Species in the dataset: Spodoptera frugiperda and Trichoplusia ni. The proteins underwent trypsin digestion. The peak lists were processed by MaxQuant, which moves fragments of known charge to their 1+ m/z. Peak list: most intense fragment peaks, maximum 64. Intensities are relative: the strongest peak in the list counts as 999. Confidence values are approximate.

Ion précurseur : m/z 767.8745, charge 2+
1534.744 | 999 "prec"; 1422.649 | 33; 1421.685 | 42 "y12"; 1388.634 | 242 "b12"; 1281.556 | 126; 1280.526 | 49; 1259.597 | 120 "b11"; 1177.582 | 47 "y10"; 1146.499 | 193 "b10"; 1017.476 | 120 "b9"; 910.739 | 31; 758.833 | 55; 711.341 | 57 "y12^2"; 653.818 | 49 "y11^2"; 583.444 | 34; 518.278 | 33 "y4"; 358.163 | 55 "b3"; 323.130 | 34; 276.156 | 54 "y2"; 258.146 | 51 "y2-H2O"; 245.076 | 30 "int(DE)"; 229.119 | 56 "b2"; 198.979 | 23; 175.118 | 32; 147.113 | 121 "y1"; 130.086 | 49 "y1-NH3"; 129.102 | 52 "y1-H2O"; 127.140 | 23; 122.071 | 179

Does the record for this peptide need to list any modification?
None to report.

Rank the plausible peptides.
1) IDEMGTRVDELEK - 99%

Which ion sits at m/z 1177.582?
That peak, m/z 1177.582, is y10: the last 10 residues (MGTRVDELEK), charge 1+.

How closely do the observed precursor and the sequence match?
The calculated m/z is 767.8745, so the error is 0.0 ppm.

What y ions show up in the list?
y1, y2, y4, y10, y11 and y12.

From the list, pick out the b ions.
b2, b3, b9, b10, b11 and b12.